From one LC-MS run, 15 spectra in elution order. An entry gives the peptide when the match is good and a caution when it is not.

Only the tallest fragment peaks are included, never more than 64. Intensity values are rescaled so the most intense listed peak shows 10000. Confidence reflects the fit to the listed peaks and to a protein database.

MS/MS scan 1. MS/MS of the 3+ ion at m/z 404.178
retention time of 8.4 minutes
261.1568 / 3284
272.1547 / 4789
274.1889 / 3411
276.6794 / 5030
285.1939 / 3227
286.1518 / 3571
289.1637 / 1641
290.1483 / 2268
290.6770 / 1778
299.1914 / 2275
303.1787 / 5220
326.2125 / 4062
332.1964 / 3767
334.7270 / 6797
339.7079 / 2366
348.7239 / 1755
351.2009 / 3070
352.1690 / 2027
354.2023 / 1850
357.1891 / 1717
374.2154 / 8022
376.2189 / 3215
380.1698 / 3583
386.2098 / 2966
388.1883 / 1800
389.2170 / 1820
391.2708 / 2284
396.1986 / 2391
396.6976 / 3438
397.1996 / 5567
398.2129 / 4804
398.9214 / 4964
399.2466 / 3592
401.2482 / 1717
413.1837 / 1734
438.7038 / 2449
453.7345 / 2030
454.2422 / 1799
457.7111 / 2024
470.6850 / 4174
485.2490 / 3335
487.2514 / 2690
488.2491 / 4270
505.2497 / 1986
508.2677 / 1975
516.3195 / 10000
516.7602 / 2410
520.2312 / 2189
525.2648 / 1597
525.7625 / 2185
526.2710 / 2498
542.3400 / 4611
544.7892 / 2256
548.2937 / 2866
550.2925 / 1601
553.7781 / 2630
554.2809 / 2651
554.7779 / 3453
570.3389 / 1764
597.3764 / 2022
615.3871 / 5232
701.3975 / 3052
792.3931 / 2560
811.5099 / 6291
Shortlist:
  GNVDMDM[Oxidation]KER	0.75
  GNVDM[Oxidation]DMKER	0.15
Positional isomers that this scan does not fully resolve.
Fragment assignments (top candidate): 286.1518 is y(2)-18, 290.1483 is y(4)(2+), 413.1837 is y(6)(2+), 520.2312 is y(8)(2+)

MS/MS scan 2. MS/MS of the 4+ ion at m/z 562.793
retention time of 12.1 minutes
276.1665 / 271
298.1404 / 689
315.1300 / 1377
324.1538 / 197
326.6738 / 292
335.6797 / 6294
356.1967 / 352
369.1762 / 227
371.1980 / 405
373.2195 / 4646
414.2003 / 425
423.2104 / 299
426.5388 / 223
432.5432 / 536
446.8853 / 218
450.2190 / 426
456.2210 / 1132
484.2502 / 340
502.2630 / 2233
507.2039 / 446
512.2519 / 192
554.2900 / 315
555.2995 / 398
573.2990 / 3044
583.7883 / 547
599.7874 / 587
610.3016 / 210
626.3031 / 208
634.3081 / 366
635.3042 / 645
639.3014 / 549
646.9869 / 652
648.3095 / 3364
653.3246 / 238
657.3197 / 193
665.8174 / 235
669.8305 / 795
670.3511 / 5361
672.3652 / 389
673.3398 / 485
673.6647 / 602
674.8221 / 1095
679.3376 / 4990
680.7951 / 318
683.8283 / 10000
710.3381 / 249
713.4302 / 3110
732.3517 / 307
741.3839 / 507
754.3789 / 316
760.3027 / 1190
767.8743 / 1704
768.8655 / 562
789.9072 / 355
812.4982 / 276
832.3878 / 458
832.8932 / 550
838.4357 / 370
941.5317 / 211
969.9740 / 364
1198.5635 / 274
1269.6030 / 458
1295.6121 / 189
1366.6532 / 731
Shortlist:
  LVPPEKEEKPSGSEAPAEPTR	0.90
Fragment assignments: 276.1665 is y(2), 298.1404 is internal EAP, 324.1538 is internal PPE, 326.6738 is y(6)-18(2+), 335.6797 is y(6)(2+), 356.1967 is y(3)-17, 369.1762 is internal EAPA, 371.1980 is y(7)(2+), 373.2195 is y(3), 484.2502 is y(4)-18, 502.2630 is y(4), 573.2990 is y(5), 599.7874 is y(12)(2+), 646.9869 is y(18)(3+), 653.3246 is y(6)-17, 670.3511 is y(6), 679.3376 is y(19)(3+), 710.3381 is internal PPEKEE, 741.3839 is y(7), 754.3789 is b(14)(2+), 789.9072 is b(15)(2+), 838.4357 is b(16)(2+), 969.9740 is y(18)(2+), 1198.5635 is y(12)

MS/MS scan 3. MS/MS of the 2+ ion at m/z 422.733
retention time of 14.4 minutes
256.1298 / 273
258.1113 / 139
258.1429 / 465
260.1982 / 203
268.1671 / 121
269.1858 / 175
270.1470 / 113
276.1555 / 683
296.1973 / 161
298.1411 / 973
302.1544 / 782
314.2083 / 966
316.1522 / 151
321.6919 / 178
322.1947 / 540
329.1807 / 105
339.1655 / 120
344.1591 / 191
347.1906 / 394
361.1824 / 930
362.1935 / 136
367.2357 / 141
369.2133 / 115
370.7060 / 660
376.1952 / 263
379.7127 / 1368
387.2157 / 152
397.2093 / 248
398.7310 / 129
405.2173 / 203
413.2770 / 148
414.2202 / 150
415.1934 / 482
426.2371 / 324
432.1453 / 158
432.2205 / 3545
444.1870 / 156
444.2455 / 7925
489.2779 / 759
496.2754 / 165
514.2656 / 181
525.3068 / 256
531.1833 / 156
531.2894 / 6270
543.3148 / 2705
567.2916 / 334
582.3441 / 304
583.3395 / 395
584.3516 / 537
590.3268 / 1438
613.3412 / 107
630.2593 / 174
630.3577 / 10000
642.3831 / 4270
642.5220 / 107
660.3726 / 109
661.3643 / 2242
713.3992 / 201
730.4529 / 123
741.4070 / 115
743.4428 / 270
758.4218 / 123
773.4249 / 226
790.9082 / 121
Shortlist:
  AMVVPAEK	0.99
Fragment assignments: 258.1429 is y(2)-18, 268.1671 is internal VPA, 276.1555 is y(2), 296.1973 is internal VVP, 298.1411 is internal PAE, 302.1544 is b(3), 321.6919 is y(6)(2+), 329.1807 is y(3)-18, 347.1906 is y(3), 367.2357 is internal VVPA, 387.2157 is y(7)(2+), 397.2093 is internal VPAE, 414.2202 is parent-17(2+), 426.2371 is y(4)-18, 444.2455 is y(4), 525.3068 is y(5)-18, 543.3148 is y(5), 642.3831 is y(6), 773.4249 is y(7)

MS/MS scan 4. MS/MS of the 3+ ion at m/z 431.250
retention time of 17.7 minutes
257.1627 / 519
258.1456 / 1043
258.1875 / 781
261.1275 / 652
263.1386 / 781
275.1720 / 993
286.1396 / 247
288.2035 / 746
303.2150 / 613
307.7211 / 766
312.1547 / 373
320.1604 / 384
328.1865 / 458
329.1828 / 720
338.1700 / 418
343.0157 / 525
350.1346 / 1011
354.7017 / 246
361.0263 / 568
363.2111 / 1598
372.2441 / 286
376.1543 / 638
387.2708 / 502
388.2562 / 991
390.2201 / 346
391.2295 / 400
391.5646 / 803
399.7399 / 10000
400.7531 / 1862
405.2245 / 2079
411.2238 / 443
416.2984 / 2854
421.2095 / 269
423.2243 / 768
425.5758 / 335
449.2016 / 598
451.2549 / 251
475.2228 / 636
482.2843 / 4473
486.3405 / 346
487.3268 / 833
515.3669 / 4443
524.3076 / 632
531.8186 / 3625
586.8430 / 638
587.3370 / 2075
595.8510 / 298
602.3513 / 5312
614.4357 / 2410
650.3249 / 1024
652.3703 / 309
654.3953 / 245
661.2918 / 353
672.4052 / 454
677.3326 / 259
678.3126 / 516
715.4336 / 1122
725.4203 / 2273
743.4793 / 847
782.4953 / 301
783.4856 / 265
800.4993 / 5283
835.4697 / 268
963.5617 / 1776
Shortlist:
  TQVYGEVVLRK	0.99
Fragment assignments: 258.1875 is y(4)(2+), 263.1386 is internal VY, 286.1396 is internal GEV, 303.2150 is y(2), 307.7211 is y(5)(2+), 312.1547 is b(3)-17, 320.1604 is internal VYG, 328.1865 is internal EVV, 329.1828 is b(3), 350.1346 is internal YGE, 372.2441 is y(6)(2+), 400.7531 is y(7)(2+), 416.2984 is y(3), 425.5758 is parent-17(3+), 449.2016 is internal VYGE, 475.2228 is b(4)-17, 482.2843 is y(8)(2+), 515.3669 is y(4), 531.8186 is y(9)(2+), 586.8430 is y(10)-18(2+), 587.3370 is y(10)-17(2+), 595.8510 is y(10)(2+), 614.4357 is y(5), 678.3126 is b(6), 743.4793 is y(6), 782.4953 is y(7)-18, 800.4993 is y(7), 963.5617 is y(8)
Likely co-fragmented peptide: M[Oxidation]IDVLQK (2+), giving 261.1275 is b(2), 275.1720 is y(2), 376.1543 is b(3), 388.2562 is y(3), 487.3268 is y(4), 602.3513 is y(5), 715.4336 is y(6)

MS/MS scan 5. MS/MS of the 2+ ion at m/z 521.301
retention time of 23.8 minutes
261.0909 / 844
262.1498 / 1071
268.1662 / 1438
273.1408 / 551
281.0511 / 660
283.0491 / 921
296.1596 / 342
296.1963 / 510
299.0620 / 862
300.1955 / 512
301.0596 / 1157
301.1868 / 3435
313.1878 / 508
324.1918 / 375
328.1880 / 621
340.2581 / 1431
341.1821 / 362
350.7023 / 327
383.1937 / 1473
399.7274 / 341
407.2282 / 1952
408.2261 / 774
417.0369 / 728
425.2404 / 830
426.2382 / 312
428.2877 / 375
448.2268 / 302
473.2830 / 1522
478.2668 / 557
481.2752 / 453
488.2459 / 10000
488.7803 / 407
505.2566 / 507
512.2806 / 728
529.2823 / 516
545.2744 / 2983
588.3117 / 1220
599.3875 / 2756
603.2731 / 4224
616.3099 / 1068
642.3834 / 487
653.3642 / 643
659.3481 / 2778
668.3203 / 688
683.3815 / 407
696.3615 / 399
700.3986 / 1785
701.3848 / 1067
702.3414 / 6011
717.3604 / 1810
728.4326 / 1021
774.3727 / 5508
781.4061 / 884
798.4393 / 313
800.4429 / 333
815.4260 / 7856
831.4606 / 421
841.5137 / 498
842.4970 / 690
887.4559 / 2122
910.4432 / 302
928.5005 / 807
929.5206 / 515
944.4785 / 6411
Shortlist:
  LLIVDPESR	0.99
Fragment assignments: 262.1498 is y(2), 328.1880 is internal IVD, 340.2581 is b(3), 425.2404 is internal IVDP, 488.2459 is y(4), 603.2731 is y(5), 702.3414 is y(6), 815.4260 is y(7), 928.5005 is y(8)
Likely co-fragmented peptide: MELYGLC[Carbamidomethyl]R (2+), giving 261.0909 is b(2), 505.2566 is y(4), 668.3203 is y(5), 781.4061 is y(6), 910.4432 is y(7)

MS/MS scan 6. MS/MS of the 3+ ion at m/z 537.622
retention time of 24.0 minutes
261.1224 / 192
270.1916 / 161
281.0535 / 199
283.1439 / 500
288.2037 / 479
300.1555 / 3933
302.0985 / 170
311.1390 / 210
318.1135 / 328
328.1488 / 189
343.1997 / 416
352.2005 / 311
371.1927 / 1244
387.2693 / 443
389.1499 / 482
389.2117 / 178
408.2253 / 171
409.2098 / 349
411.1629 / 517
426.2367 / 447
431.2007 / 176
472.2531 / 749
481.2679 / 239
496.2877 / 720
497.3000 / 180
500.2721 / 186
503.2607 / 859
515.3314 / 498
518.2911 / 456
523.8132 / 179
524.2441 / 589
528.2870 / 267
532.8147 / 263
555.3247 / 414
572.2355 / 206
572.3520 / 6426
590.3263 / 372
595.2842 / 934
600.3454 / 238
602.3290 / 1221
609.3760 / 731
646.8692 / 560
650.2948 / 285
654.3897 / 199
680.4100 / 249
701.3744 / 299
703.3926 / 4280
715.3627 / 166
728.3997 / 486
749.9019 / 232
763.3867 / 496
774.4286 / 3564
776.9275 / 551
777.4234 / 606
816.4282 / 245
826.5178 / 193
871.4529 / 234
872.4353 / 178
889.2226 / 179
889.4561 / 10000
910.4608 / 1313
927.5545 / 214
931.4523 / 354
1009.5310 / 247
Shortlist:
  RIPEIADDVVNVDR	0.90
Fragment assignments: 270.1916 is b(2), 389.2117 is y(3), 496.2877 is b(4), 503.2607 is y(4), 602.3290 is y(5), 609.3760 is b(5), 680.4100 is b(6), 777.4234 is b(7)-18, 816.4282 is y(7), 910.4608 is b(8), 931.4523 is y(8), 1009.5310 is b(9)
Likely co-fragmented peptide: ALDAMGQVLR (2+), giving 288.2037 is y(2), 300.1555 is b(3), 371.1927 is b(4), 387.2693 is y(3), 515.3314 is y(4), 572.3520 is y(5), 703.3926 is y(6), 774.4286 is y(7), 889.4561 is y(8)

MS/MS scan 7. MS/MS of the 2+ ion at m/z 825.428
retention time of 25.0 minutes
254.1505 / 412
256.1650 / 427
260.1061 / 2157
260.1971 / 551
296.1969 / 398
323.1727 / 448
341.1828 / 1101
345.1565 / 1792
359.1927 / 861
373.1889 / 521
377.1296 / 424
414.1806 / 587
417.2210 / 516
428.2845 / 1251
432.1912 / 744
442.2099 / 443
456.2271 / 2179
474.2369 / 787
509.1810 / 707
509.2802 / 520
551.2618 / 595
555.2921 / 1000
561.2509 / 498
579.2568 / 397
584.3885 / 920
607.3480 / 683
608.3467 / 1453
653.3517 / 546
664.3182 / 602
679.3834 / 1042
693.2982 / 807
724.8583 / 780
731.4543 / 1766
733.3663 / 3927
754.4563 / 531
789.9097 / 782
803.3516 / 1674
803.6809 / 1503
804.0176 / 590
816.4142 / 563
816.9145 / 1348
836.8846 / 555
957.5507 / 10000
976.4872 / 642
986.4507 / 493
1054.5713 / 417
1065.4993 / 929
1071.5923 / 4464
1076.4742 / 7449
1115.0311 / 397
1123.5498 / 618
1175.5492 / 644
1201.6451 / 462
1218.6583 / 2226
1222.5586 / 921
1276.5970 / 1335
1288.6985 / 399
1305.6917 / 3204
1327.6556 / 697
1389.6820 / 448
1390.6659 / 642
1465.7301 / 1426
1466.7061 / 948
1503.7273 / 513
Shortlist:
  ALC[Carbamidomethyl]SFNPEFRPALK	0.99
Fragment assignments: 260.1971 is y(2), 345.1565 is b(3), 414.1806 is b(4)-18, 428.2845 is y(4), 432.1912 is b(4), 509.1810 is internal C[Carbamidomethyl]SFN, 551.2618 is a(5), 561.2509 is b(5)-18, 579.2568 is b(5), 584.3885 is y(5), 653.3517 is y(11)(2+), 693.2982 is b(6), 724.8583 is y(12)-17(2+), 731.4543 is y(6), 733.3663 is y(12)(2+), 789.9097 is y(13)(2+), 816.4142 is parent-18(2+), 816.9145 is parent-17(2+), 957.5507 is y(8), 1054.5713 is y(9)-17, 1071.5923 is y(9), 1201.6451 is y(10)-17, 1218.6583 is y(10), 1222.5586 is b(10), 1305.6917 is y(11), 1390.6659 is b(12), 1465.7301 is y(12), 1503.7273 is b(13)

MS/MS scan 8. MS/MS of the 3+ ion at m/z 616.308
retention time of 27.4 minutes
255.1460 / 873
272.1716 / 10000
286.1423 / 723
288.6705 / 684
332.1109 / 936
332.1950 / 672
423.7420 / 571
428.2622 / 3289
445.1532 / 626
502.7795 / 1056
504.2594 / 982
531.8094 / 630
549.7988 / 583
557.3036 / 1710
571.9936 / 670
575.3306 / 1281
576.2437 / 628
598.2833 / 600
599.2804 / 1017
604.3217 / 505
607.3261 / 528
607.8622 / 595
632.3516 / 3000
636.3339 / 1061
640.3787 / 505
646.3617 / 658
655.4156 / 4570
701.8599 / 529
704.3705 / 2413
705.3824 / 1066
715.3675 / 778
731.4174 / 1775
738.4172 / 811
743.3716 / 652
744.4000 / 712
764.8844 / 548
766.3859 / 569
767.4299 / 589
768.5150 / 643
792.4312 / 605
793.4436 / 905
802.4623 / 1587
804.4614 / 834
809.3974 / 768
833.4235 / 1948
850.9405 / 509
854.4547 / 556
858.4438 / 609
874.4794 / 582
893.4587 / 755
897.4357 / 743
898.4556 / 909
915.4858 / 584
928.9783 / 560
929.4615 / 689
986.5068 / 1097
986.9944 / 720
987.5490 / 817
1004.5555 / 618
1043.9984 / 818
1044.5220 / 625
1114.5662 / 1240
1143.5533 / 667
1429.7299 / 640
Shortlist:
  IGDTLAEGTGVEFEGVPR	0.90
Fragment assignments: 255.1460 is y(2)-17, 272.1716 is y(2), 286.1423 is b(3), 428.2622 is y(4), 557.3036 is y(5), 704.3705 is y(6), 833.4235 is y(7), 897.4357 is b(10)-18, 1143.5533 is b(12)

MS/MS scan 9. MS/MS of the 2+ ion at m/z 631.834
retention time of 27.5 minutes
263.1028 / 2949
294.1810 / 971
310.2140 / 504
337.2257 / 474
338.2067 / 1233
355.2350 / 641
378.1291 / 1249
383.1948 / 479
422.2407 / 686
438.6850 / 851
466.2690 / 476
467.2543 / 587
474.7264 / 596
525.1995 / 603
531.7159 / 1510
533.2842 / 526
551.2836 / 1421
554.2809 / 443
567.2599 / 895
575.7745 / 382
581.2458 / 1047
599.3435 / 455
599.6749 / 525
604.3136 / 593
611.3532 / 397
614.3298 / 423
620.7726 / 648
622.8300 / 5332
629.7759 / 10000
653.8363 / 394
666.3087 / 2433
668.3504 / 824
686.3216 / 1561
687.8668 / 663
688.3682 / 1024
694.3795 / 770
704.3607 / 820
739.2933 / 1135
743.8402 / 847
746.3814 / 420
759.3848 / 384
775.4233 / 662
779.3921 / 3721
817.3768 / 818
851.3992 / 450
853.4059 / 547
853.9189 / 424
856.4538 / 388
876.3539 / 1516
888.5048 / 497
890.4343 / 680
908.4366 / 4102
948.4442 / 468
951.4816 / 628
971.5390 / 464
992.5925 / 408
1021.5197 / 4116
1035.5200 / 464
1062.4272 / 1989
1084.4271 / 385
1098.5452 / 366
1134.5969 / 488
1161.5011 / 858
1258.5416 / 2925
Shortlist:
  QLLELDEQFK	0.99
Fragment assignments: 294.1810 is y(2), 337.2257 is b(3)-18, 338.2067 is b(3)-17, 355.2350 is b(3), 422.2407 is y(3), 466.2690 is b(4)-18, 467.2543 is b(4)-17, 551.2836 is y(4), 622.8300 is parent-18(2+), 666.3087 is y(5), 694.3795 is b(6)-18, 779.3921 is y(6), 908.4366 is y(7), 951.4816 is b(8)-18, 1021.5197 is y(8), 1098.5452 is b(9)-18, 1134.5969 is y(9)
Likely co-fragmented peptide: FDFDIPVGEHGDNYDR (3+), giving 263.1028 is b(2), 525.1995 is b(4), 876.3539 is y(7), 1062.4272 is y(9), 1258.5416 is y(11)

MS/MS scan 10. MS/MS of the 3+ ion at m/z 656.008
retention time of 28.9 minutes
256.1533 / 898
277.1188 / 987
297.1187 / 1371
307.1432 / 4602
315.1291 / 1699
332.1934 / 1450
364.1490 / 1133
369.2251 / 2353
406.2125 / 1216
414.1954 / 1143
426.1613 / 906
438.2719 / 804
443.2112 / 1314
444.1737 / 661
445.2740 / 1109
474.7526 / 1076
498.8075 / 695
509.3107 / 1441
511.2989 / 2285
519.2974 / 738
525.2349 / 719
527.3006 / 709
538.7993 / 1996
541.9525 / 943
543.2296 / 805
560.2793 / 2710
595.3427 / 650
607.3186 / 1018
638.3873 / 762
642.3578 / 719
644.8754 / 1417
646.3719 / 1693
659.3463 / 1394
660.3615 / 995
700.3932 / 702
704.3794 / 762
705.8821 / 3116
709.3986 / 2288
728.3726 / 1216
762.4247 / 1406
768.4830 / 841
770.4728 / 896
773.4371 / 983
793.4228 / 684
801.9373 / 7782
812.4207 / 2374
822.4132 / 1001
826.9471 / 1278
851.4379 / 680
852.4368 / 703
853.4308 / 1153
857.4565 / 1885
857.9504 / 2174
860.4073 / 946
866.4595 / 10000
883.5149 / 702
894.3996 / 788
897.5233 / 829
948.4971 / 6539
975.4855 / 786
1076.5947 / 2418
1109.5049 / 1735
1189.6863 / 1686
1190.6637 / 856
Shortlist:
  SFEGQEVIKPFNALVC[Carbamidomethyl]K	0.99
Fragment assignments: 277.1188 is internal FE, 297.1187 is internal EGQ-18, 307.1432 is y(2), 315.1291 is internal EGQ, 364.1490 is b(3), 406.2125 is y(3), 414.1954 is internal GQEV, 444.1737 is internal EGQE, 474.7526 is y(8)(2+), 519.2974 is y(4), 538.7993 is y(9)(2+), 595.3427 is y(10)(2+), 642.3578 is internal PFNALV, 644.8754 is y(11)(2+), 700.3932 is y(12)-18(2+), 704.3794 is y(6), 709.3986 is y(12)(2+), 793.4228 is y(14)-17(2+), 801.9373 is y(14)(2+), 851.4379 is y(7), 852.4368 is y(7)+i, 857.4565 is y(15)-18(2+), 857.9504 is y(15)-17(2+), 866.4595 is y(15)(2+), 948.4971 is y(8), 1076.5947 is y(9), 1189.6863 is y(10)

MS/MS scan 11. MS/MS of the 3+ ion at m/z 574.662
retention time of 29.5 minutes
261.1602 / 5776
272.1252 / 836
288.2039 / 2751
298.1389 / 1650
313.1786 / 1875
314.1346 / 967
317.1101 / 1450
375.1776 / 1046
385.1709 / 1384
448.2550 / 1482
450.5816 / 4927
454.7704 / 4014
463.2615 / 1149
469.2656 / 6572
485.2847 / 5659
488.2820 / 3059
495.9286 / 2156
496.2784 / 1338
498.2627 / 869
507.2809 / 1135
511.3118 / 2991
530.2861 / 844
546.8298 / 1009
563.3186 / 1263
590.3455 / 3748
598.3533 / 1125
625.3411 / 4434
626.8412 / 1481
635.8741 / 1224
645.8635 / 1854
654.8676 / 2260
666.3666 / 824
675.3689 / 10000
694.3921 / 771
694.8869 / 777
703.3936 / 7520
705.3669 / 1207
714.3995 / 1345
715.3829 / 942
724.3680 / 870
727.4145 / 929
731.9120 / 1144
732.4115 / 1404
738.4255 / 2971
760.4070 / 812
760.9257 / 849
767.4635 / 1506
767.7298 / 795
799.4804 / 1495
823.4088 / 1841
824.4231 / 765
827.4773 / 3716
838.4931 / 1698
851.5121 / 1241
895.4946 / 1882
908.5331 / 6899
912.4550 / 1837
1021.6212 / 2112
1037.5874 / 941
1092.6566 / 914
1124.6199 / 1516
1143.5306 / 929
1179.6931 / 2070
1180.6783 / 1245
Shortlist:
  FEARPLIPAELPGVGR	0.90
Fragment assignments: 448.2550 is y(9)(2+), 485.2847 is y(5), 496.2784 is y(10)-17(2+), 714.3995 is b(6), 727.4145 is y(7), 799.4804 is a(7), 827.4773 is b(7), 895.4946 is y(9), 1124.6199 is b(10)
Likely co-fragmented peptide: SDNPESAIGLLHAELR (3+), giving 288.2039 is y(2), 317.1101 is b(3), 488.2820 is y(4), 625.3411 is y(5), 738.4255 is y(6), 851.5121 is y(7), 908.5331 is y(8), 1021.6212 is y(9), 1092.6566 is y(10), 1179.6931 is y(11)

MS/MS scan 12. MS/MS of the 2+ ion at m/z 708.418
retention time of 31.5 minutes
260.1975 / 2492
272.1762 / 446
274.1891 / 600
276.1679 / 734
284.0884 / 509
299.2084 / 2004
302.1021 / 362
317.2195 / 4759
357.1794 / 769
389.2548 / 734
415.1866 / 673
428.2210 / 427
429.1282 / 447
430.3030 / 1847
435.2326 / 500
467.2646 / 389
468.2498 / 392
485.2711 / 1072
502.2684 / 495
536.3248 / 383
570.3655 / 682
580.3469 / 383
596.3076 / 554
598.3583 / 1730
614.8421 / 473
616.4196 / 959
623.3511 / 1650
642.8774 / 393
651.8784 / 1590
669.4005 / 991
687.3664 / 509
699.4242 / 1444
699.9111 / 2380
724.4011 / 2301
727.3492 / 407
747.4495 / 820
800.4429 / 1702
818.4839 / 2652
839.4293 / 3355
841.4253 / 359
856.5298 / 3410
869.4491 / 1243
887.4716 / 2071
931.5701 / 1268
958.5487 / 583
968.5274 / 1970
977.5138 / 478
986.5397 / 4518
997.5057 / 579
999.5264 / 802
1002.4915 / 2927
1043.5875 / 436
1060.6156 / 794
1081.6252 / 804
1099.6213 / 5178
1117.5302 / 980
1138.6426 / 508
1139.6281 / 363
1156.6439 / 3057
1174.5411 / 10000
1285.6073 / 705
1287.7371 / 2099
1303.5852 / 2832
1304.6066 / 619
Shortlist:
  KLNEIAMSVIGKI	0.99
Fragment assignments: 260.1975 is y(2), 299.2084 is y(3)-18, 317.2195 is y(3), 357.1794 is internal LNE, 430.3030 is y(4), 435.2326 is b(8)-18(2+), 467.2646 is b(4)-18, 468.2498 is b(4)-17, 485.2711 is b(4), 570.3655 is a(5), 580.3469 is b(5)-18, 598.3583 is b(5), 642.8774 is b(12)(2+), 669.4005 is b(6), 699.4242 is parent-18(2+), 699.9111 is parent-17(2+), 747.4495 is y(7), 800.4429 is b(7), 818.4839 is y(8), 869.4491 is b(8)-18, 887.4716 is b(8), 931.5701 is y(9), 958.5487 is a(9), 968.5274 is b(9)-18, 986.5397 is b(9), 1043.5875 is y(10)-17, 1060.6156 is y(10), 1081.6252 is b(10)-18, 1099.6213 is b(10), 1138.6426 is b(11)-18, 1139.6281 is b(11)-17, 1156.6439 is b(11), 1287.7371 is y(12)

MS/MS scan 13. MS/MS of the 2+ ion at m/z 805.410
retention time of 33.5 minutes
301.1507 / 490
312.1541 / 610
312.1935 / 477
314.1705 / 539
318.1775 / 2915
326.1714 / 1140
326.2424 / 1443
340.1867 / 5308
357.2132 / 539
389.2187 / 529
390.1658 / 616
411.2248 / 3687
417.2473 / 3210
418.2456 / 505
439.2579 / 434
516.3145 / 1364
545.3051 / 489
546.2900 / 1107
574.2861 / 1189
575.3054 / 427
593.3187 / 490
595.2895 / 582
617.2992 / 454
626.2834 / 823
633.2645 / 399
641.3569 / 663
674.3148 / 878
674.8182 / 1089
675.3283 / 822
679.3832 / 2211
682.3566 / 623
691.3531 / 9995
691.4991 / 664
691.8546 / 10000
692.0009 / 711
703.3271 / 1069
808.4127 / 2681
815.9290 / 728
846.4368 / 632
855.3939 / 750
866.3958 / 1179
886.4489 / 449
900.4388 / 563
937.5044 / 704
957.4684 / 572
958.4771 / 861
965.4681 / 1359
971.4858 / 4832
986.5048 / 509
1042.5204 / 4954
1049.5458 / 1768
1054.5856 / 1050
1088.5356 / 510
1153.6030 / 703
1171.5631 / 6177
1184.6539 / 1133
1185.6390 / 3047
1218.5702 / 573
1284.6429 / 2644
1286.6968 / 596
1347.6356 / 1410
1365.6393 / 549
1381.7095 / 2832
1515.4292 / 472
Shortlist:
  DIPLEAYEYVVNGK	0.99
Fragment assignments: 301.1507 is y(3)-17, 314.1705 is internal LEA, 318.1775 is y(3), 326.1714 is b(3), 340.1867 is internal PLE, 411.2248 is internal PLEA, 417.2473 is y(4), 439.2579 is b(4), 516.3145 is y(5), 574.2861 is internal PLEAY, 679.3832 is y(6), 682.3566 is y(12)-18(2+), 691.3531 is y(12)(2+), 691.8546 is y(12)(2+)+i, 703.3271 is internal PLEAYE, 808.4127 is y(7), 971.4858 is y(8), 1042.5204 is y(9), 1171.5631 is y(10), 1284.6429 is y(11), 1381.7095 is y(12)

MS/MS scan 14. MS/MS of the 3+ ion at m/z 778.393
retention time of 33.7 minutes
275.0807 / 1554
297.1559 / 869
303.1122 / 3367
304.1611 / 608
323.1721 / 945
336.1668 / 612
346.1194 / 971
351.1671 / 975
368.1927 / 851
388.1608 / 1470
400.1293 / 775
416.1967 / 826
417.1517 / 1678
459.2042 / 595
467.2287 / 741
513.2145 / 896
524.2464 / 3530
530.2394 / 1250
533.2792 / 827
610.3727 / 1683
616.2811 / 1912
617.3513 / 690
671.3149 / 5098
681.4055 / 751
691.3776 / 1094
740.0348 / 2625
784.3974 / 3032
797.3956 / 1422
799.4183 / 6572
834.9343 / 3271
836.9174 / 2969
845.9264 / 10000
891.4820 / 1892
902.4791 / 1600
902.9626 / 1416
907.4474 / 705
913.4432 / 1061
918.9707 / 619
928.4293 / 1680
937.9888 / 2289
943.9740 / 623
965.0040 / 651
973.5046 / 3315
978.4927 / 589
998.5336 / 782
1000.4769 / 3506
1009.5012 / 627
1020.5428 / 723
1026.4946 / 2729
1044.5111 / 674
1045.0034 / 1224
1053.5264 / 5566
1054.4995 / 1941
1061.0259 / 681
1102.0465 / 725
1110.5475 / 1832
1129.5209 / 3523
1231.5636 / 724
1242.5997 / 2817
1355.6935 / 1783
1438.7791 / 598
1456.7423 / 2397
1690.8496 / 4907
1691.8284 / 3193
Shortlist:
  INC[Carbamidomethyl]AAIPHTLLESELFGYER	0.99
Fragment assignments: 275.0807 is internal NC[Carbamidomethyl], 303.1122 is internal C[Carbamidomethyl]AA, 304.1611 is y(2), 336.1668 is y(5)(2+), 346.1194 is internal NC[Carbamidomethyl]A, 388.1608 is b(3), 416.1967 is internal C[Carbamidomethyl]AAI, 459.2042 is b(4), 467.2287 is y(3), 513.2145 is b(5)-17, 524.2464 is y(4), 530.2394 is b(5), 671.3149 is y(5), 691.3776 is internal PHTLLE, 784.3974 is y(6), 797.3956 is y(13)(2+), 836.9174 is y(14)-18(2+), 845.9264 is y(14)(2+), 902.4791 is y(15)(2+), 913.4432 is y(7), 937.9888 is y(16)(2+), 965.0040 is y(17)-17(2+), 973.5046 is y(17)(2+), 978.4927 is b(9), 1000.4769 is y(8), 1044.5111 is y(18)-18(2+), 1045.0034 is y(18)-17(2+), 1053.5264 is y(18)(2+), 1102.0465 is y(19)-17(2+), 1110.5475 is y(19)(2+), 1129.5209 is y(9), 1242.5997 is y(10), 1355.6935 is y(11), 1456.7423 is y(12), 1690.8496 is y(14)

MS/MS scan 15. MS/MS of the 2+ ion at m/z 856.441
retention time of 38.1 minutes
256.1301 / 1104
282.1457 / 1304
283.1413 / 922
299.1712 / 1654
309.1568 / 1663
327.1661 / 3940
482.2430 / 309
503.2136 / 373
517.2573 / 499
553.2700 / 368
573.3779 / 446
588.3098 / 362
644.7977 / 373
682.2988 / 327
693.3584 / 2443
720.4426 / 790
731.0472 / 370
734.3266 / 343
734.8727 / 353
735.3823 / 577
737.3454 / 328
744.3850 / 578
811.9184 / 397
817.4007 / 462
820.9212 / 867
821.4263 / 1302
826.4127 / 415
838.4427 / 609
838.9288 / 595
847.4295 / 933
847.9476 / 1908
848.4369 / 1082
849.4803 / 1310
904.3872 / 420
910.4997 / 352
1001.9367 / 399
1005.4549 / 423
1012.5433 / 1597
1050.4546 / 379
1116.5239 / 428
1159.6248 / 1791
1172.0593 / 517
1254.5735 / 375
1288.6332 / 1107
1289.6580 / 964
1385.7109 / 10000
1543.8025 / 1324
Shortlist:
  APGTPEFYEFITLAR	0.99
Fragment assignments: 256.1301 is internal PGT, 299.1712 is a(4), 309.1568 is b(4)-18, 327.1661 is b(4), 553.2700 is b(6), 573.3779 is y(5), 693.3584 is y(11)(2+), 720.4426 is y(6), 734.8727 is y(12)-18(2+), 735.3823 is y(12)-17(2+), 811.9184 is y(14)-18(2+), 820.9212 is y(14)(2+), 821.4263 is y(14)(2+)+i, 847.4295 is parent-18(2+), 849.4803 is y(7), 1012.5433 is y(8), 1159.6248 is y(9), 1288.6332 is y(10), 1385.7109 is y(11), 1543.8025 is y(13)

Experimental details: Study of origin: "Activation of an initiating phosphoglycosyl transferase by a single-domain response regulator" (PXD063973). The biological source of the sample is Myxococcus xanthus DK 1622. The sample: strain: DK1622 background; material: cells. The proteins had been digested by trypsin. Instrument used: Orbitrap Exploris 480. Fragmentation used: HCD.